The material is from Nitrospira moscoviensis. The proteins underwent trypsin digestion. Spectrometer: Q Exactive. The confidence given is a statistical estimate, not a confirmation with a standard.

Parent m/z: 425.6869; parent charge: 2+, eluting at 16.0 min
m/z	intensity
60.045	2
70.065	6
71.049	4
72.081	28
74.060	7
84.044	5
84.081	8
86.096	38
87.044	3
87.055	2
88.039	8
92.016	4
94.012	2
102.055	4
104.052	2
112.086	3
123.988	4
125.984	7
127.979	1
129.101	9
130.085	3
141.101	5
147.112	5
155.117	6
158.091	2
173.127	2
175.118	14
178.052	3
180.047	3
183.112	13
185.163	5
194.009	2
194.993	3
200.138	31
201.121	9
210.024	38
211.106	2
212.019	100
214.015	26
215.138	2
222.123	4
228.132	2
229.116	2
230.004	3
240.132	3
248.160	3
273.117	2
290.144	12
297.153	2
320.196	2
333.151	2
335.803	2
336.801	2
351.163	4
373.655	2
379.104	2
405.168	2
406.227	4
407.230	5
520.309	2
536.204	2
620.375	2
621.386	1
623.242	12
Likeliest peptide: NISMDDR (prob. 99%)
Mods: none; Formula: C32H55N11O14S; Monoisotopic mass: 849.3651 Da; Error: -6.8 ppm; Share of listed intensity explained: 28%; Backbone bonds with an ion: 5 of 6; Protein match: Uncharacterized protein (NITMOv2_3920, A0A0K2GH70); Position in protein: 27-33; Protein's organism: Nitrospira moscoviensis; Order not fixed by the main ion series: N1-I2
Fragment annotation: imm. S = 60.045; imm. L/I = 86.096; a1 = 87.055; imm. D = 88.039; imm. M = 104.052; imm. R-NH3 = 112.086; y1-NH3 = 158.091; y1 = 175.118; a2 = 200.138; b2-NH3 = 211.106; b2 = 228.132; y2-NH3 = 273.117; y2 = 290.144; b3-H2O = 297.153; y3 = 405.168; y4 = 536.204; y5 = 623.242